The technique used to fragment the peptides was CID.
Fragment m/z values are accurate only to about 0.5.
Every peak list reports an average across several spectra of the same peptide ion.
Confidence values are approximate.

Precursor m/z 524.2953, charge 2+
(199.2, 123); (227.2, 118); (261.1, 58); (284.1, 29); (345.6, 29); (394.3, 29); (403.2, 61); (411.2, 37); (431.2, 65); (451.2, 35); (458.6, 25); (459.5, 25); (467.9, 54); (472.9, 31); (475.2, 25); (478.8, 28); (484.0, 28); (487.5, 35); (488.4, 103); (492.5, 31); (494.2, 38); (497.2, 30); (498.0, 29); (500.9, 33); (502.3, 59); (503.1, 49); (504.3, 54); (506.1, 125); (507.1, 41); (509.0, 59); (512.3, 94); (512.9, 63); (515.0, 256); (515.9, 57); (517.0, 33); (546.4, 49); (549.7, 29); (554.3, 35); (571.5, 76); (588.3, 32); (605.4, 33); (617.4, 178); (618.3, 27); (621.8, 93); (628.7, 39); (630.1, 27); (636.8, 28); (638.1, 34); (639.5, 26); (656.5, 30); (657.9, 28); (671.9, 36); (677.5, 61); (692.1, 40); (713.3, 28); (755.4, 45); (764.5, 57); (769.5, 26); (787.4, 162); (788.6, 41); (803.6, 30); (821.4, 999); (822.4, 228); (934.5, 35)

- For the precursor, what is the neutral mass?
  M = (m/z − 1.00728) × 2 = 1046.576 Da.

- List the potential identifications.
  - IIGFADLGNK	0.99

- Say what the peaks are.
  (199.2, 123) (a2); (227.2, 118) (b2); (261.1, 58) (y2); (284.1, 29) (b3); (345.6, 29) (n/a); (394.3, 29) (n/a); (403.2, 61) (a4); (411.2, 37) (n/a); (431.2, 65) (n/a); (451.2, 35) (n/a); (458.6, 25) (n/a); (459.5, 25) (n/a); (467.9, 54) (n/a); (472.9, 31) (n/a); (475.2, 25) (n/a); (478.8, 28) (n/a); (484.0, 28) (n/a); (487.5, 35) (n/a); (488.4, 103) (n/a); (492.5, 31) (n/a); (494.2, 38) (n/a); (497.2, 30) (n/a); (498.0, 29) (n/a); (500.9, 33) (n/a); (502.3, 59) (b5); (503.1, 49) (n/a); (504.3, 54) (n/a); (506.1, 125) (n/a); (507.1, 41) (n/a); (509.0, 59) (n/a); (512.3, 94) (n/a); (512.9, 63) (n/a); (515.0, 256) (prec-H2O^2+); (515.9, 57) (n/a); (517.0, 33) (n/a); (546.4, 49) (y5); (549.7, 29) (n/a); (554.3, 35) (n/a); (571.5, 76) (n/a); (588.3, 32) (n/a); (605.4, 33) (n/a); (617.4, 178) (y6 or b6); (618.3, 27) (n/a); (621.8, 93) (n/a); (628.7, 39) (n/a); (630.1, 27) (n/a); (636.8, 28) (n/a); (638.1, 34) (n/a); (639.5, 26) (n/a); (656.5, 30) (n/a); (657.9, 28) (n/a); (671.9, 36) (n/a); (677.5, 61) (n/a); (692.1, 40) (n/a); (713.3, 28) (n/a); (755.4, 45) (n/a); (764.5, 57) (y7); (769.5, 26) (b8-H2O); (787.4, 162) (b8); (788.6, 41) (b8 iso1); (803.6, 30) (n/a); (821.4, 999) (y8); (822.4, 228) (y8 iso1); (934.5, 35) (y9)

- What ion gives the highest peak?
  The identity of the m/z 821.4 peak is y8: the last 8 residues (GFADLGNK), charge 1+.

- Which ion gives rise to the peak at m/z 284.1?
  That's b3 at m/z 284.1, in other words the first 3 residues (IIG), charge 1+.

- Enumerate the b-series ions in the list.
  b2, b3, b5 and b8.